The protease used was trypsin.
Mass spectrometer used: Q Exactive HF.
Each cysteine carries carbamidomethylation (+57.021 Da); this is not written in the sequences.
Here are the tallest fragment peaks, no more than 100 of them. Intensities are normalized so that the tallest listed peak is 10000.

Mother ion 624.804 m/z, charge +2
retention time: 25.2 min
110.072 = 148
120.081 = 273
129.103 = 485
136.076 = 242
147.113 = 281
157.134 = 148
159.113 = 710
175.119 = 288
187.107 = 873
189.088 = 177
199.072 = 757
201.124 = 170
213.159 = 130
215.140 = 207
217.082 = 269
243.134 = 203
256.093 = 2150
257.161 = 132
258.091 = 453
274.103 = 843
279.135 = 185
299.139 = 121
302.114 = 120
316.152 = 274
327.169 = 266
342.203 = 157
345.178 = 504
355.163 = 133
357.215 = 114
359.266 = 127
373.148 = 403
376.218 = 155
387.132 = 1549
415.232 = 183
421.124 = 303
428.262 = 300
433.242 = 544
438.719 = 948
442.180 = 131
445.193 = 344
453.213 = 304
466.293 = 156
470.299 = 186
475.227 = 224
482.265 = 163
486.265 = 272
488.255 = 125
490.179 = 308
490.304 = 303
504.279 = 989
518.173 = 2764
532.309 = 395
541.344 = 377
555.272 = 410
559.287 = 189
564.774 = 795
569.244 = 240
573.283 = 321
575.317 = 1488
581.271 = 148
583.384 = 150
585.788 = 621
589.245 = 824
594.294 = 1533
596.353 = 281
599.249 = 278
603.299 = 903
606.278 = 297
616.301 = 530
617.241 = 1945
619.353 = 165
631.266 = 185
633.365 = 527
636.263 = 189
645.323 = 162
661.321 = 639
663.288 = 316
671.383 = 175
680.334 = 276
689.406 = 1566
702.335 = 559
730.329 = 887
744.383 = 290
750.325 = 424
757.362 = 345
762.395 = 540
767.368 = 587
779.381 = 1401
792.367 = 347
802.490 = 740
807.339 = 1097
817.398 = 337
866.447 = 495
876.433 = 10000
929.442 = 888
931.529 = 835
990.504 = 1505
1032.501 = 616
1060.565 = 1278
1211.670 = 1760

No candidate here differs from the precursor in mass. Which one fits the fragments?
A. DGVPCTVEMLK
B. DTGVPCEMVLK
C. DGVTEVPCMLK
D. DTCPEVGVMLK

Option: B; peptide: DTGVPCEMVLK. b and y ions matched to peaks: 2 for A, 10 for B, 3 for C and 4 for D.

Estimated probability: 99%
Matched peaks: y1+ 147.113; y3+ 359.266; y4+ 490.304; y5+ 619.353; y6+ 779.381; y7+ 876.433; y7++ 438.719; y8++ 488.255; b2+ 217.082; b3+ 274.103; y1-H2O+ 129.103; b2-H2O+ 199.072; b3-H2O+ 256.093; b4-H2O+ 355.163; a2+ 189.088; internal PCE 387.132; internal CEM 421.124; internal PCEM 518.173; internal PCEMV 617.241; internal PCEMVL 730.329